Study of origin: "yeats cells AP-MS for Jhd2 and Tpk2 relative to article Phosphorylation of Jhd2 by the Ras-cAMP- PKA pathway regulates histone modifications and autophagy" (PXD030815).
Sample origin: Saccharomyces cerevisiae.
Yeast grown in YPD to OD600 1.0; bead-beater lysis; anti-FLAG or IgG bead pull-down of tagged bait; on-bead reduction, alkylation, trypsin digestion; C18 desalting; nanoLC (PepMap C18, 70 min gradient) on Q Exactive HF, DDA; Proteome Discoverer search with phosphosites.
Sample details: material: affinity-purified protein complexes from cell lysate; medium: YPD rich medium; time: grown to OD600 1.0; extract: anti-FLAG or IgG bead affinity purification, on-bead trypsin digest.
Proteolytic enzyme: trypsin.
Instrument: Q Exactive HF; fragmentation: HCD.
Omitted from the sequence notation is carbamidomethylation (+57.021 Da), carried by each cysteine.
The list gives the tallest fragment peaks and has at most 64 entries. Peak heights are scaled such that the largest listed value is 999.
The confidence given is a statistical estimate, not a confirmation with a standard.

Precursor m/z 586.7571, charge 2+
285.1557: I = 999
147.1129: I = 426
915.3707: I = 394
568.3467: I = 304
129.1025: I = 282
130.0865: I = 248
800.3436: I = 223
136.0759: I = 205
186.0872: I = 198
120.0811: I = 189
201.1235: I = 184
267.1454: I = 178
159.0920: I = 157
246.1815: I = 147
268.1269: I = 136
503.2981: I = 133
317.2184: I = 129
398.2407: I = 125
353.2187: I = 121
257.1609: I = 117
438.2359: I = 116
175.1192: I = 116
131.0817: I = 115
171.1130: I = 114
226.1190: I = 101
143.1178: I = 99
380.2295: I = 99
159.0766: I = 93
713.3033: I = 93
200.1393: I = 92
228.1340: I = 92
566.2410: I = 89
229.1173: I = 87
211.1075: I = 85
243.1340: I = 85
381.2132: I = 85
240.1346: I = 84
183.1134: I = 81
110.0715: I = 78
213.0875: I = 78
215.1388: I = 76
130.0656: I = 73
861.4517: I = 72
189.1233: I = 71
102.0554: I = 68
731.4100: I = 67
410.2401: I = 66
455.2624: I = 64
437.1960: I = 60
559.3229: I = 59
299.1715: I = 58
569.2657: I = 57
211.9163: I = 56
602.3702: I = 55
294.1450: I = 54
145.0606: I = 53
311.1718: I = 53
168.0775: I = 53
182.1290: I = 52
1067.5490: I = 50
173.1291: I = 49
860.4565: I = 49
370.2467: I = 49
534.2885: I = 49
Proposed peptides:
#1 SGIDSFEMMR - near certain
Molecular formula: C48H77N13O17S2
Precursor error: -0.5 ppm
Matched intensity: 17%
Bonds covered: 7 of 9
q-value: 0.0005
Protein: Clustered mitochondria protein 1 (CLU1, Q03690)
Species: Saccharomyces cerevisiae
Measured neutral mass: 1171.500 Da
Fragment assignments:
285.1557: I = 999 = none
147.1129: I = 426 = none
915.3707: I = 394 = y7
568.3467: I = 304 = none
129.1025: I = 282 = none
130.0865: I = 248 = none
800.3436: I = 223 = y6
136.0759: I = 205 = none
186.0872: I = 198 = none
120.0811: I = 189 = Imm-F
201.1235: I = 184 = none
267.1454: I = 178 = none
159.0920: I = 157 = none
246.1815: I = 147 = none
268.1269: I = 136 = none
503.2981: I = 133 = none
317.2184: I = 129 = none
398.2407: I = 125 = none
353.2187: I = 121 = none
257.1609: I = 117 = none
438.2359: I = 116 = none
175.1192: I = 116 = y1
131.0817: I = 115 = none
171.1130: I = 114 = none
226.1190: I = 101 = none
143.1178: I = 99 = none
380.2295: I = 99 = none
159.0766: I = 93 = none
713.3033: I = 93 = y5
200.1393: I = 92 = none
228.1340: I = 92 = none
566.2410: I = 89 = y4
229.1173: I = 87 = none
211.1075: I = 85 = none
243.1340: I = 85 = none
381.2132: I = 85 = none
240.1346: I = 84 = b3-H2O
183.1134: I = 81 = none
110.0715: I = 78 = none
213.0875: I = 78 = none
215.1388: I = 76 = none
130.0656: I = 73 = none
861.4517: I = 72 = none
189.1233: I = 71 = none
102.0554: I = 68 = Imm-E
731.4100: I = 67 = none
410.2401: I = 66 = none
455.2624: I = 64 = none
437.1960: I = 60 = y3
559.3229: I = 59 = none
299.1715: I = 58 = none
569.2657: I = 57 = none
211.9163: I = 56 = none
602.3702: I = 55 = none
294.1450: I = 54 = none
145.0606: I = 53 = b2
311.1718: I = 53 = none
168.0775: I = 53 = none
182.1290: I = 52 = none
1067.5490: I = 50 = none
173.1291: I = 49 = none
860.4565: I = 49 = none
370.2467: I = 49 = none
534.2885: I = 49 = none